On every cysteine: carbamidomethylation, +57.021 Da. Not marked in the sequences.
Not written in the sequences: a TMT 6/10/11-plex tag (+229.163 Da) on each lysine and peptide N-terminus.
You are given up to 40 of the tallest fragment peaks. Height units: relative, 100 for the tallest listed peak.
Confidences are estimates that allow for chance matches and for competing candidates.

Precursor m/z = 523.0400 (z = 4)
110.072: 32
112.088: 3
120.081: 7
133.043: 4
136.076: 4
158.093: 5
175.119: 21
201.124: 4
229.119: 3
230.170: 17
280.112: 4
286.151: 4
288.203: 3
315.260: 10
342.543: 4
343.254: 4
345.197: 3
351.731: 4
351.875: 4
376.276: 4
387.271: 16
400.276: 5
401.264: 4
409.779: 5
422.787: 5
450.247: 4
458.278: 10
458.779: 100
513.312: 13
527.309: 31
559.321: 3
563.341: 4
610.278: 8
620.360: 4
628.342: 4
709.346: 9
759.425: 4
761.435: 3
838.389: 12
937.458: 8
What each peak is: 175.119 -> y1+ +R, 450.247 -> y3+ +FQ, 610.278 -> y4+ +C, 709.346 -> y5+ +V, 838.389 -> y6+ +E, 937.458 -> y7+ +V, 345.197 -> b1+ +D, 351.731 -> b2++ +K, 401.264 -> b3++ +V, 458.779 -> b4++ +D, 527.309 -> b5++ +H, 351.875 -> b5+++, 158.093 -> y1-NH3+, 286.151 -> y2-NH3+, 201.124 -> int(VE-CO), 229.119 -> int(VE), 110.072 -> H immonium, 112.088 -> R-NH3 immonium, 120.081 -> F immonium, 133.043 -> C(cam) immonium, 230.170 -> whole tag
Assignment: DKVDHVVEVCFQR
Reliability: 99%
PTMs: only the fixed ones; Molecular formula: C86[13C]8H151N23[15N]2O26S; Monoisotopic mass: 2088.1192 Da; Share of listed intensity explained: 73%; Cleavages seen: 11 of 12; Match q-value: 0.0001; Protein match: Cullin-4A (Cul4a, Q3TCH7); Location: 370-382; Order not fixed by the main ion series: F11-Q12

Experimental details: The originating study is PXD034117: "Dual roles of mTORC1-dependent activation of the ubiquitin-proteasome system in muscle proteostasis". The material is from Mus musculus. Proteins were subjected to digestion with trypsin. Instrument: Q Exactive HF.